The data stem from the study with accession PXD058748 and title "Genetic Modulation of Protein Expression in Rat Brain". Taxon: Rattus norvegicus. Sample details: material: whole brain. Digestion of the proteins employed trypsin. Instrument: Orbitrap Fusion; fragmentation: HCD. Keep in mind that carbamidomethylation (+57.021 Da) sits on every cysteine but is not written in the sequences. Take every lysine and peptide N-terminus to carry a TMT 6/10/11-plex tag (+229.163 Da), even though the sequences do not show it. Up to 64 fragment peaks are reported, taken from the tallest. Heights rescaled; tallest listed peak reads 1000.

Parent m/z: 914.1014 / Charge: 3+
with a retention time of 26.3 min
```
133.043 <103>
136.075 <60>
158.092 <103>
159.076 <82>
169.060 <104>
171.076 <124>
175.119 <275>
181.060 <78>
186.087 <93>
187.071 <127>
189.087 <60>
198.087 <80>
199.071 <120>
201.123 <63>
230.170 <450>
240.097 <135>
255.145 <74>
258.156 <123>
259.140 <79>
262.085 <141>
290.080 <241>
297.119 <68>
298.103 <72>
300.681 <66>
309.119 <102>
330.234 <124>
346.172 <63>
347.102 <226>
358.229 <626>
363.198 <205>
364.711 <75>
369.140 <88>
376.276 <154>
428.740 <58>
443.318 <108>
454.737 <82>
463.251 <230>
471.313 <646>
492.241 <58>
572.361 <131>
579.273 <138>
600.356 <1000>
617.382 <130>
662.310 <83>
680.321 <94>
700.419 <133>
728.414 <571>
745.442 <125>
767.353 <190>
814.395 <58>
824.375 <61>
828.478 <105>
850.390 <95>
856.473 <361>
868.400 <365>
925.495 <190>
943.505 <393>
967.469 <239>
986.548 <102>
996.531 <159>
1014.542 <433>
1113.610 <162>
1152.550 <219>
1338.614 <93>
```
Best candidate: QLEQQSAVCEGEGQVTSTSESTR
Probability correct: 99%
Modifications: only the fixed ones
Precursor mass error: +0.1 ppm
Share of listed intensity explained: 83%
Cleavages seen: 18 of 22
Protein match: STE20-like serine/threonine-protein kinase (Slk, O08815)
Position in protein: 608-630
Species: Rattus norvegicus
Order not fixed by the main ion series: C9-E10, G11-E12, G13-Q14, S21-T22
Peak labels: y1 175.12, y3 363.20, y4 492.24, y5 579.27, y6 680.32, y7 767.35, y8 868.40, y9 967.47, y11 1152.55, y13 1338.61, b1 358.23, b2 471.31, b3 600.36, b4 728.41, b5 856.47, b6 943.51, b7 1014.54, b8 1113.61, y1-17 158.09, y2-18 258.16, y2-17 259.14, y3-17 346.17, y6-18 662.31, y8-18 850.39, b6-18 925.50, b7-18 996.53, a1 330.23, a2 443.32, a3 572.36, a4 700.42, a5 828.48, a7 986.55, internal SA 159.08, internal EG-18 169.06, internal TS-18 171.08, internal GQ 186.09, internal EG 187.07, internal TS 189.09, internal VT 201.12, internal CE-28 262.09, internal CE 290.08, internal CEG 347.10, C(cam) immonium 133.04, intact tag 230.17